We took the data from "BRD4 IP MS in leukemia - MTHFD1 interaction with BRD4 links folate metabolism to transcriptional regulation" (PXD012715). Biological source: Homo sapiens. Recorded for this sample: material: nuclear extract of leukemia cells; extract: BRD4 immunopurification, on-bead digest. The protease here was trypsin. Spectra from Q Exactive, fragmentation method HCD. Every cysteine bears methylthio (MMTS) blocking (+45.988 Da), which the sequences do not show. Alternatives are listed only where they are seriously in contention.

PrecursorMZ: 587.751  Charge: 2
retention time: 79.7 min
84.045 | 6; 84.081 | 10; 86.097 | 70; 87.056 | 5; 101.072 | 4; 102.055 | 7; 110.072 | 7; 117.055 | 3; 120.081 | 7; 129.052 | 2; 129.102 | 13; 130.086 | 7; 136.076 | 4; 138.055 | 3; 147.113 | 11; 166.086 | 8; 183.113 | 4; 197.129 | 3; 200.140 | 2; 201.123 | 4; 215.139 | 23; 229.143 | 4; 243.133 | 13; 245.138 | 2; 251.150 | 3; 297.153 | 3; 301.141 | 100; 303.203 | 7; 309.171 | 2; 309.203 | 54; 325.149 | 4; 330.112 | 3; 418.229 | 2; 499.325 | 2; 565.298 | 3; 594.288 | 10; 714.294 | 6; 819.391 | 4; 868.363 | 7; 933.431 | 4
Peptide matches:
- LEAM(+15.99)CFDGVK: 0.99
Modified residues: oxidation on M4; Molecular formula: C49H79N11O16S3; Cleavages seen: 6 of 9; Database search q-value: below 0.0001; Precursor neutral mass: 1173.487 Da; Stretches of unproven order: L1-E2, A3-M4, G8-V9
Ions assigned:
84.05: imm. E-H2O
84.08: imm. K-NH3
86.10: imm. L/I
102.06: imm. E
120.08: imm. F
129.10: y1-H2O
130.09: y1-NH3
147.11: y1
215.14: a2
243.13: b2
303.20: y3
418.23: y4
565.30: y5
714.29: y6
868.36: y8-CH4SO